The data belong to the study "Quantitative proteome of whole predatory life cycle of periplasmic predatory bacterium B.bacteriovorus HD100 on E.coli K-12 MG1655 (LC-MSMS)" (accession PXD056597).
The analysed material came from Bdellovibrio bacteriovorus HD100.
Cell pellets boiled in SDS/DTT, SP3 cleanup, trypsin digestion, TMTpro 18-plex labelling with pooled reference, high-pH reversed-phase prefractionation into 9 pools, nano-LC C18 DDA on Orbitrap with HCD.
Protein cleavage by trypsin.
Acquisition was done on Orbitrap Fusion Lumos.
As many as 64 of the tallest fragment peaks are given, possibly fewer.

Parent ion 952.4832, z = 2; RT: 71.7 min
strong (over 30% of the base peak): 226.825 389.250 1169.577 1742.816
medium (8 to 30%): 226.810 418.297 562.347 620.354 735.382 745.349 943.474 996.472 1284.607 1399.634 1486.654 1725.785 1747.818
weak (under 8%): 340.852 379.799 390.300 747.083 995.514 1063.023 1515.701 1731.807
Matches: {"(tmtpro)-LSDDSSSLSGFDLTR": "high"}
PTMs: a TMTpro tag on the N-terminus; Monoisotopic mass: 1902.9495 Da; Error: +1.2 ppm; Explained intensity: 46%; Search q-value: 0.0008; Protein: Putative siderophore biosynthesis protein IucC (iucC, Q6MMQ2); Protein positions: 455-469; Taxon: Bdellovibrio bacteriovorus; Order taken from the database: L8-D12, L13-R15
Peak assignments: {"389.250": "y3", "995.514": "y9", "1169.577": "y11", "1284.607": "y12", "1399.634": "y13", "1486.654": "y14", "418.297": "b1", "620.354": "b3", "735.382": "b4", "996.472": "b7", "1515.701": "b12", "390.300": "a1", "943.474": "precursor-H2O(2+)"}